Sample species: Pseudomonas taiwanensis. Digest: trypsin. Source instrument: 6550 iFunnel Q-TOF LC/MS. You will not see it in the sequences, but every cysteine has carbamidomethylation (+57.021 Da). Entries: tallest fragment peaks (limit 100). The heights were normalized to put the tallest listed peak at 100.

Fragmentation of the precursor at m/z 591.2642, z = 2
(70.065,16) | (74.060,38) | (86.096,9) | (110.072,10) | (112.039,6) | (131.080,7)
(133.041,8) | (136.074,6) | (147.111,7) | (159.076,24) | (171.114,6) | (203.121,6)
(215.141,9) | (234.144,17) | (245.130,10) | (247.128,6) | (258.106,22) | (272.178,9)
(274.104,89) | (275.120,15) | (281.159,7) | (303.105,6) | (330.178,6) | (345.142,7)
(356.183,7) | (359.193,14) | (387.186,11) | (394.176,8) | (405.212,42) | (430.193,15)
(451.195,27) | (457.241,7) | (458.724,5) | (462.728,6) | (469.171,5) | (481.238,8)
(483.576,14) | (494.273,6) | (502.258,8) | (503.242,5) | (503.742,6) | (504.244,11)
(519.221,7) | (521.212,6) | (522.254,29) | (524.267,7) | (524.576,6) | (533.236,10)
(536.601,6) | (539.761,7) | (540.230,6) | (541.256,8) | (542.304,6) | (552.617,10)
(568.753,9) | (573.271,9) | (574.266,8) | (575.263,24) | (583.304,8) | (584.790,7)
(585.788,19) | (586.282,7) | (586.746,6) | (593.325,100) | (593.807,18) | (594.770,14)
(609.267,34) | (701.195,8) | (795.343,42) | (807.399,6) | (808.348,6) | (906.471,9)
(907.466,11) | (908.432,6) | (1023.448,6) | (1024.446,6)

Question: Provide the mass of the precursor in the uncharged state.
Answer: 1180.514 Da, which is the difference m/z − 1.00728 multiplied by 2.

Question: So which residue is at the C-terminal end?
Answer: K, lysine.

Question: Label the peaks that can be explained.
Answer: 147.111 (y1 +K) | 234.144 (y2 +S) | 394.176 (y3 +C) | 451.195 (y4 +G) | 609.267 (y6 +SA) | 795.343 (y7 +W) | 908.432 (y8 +I) | 1023.448 (y9 +D) | 159.076 (b2 +TG) | 274.104 (b3 +D) | 387.186 (b4 +I) | 573.271 (b5 +W) | 74.060 (a1) | 131.080 (a2) | 359.193 (a4) | 86.096 (imm. L/I) | 1024.446 (y9 13C)

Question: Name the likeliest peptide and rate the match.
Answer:
* TGDIWSAGCSK (high, 99%)

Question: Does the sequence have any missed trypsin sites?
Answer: Missed cleavages: none.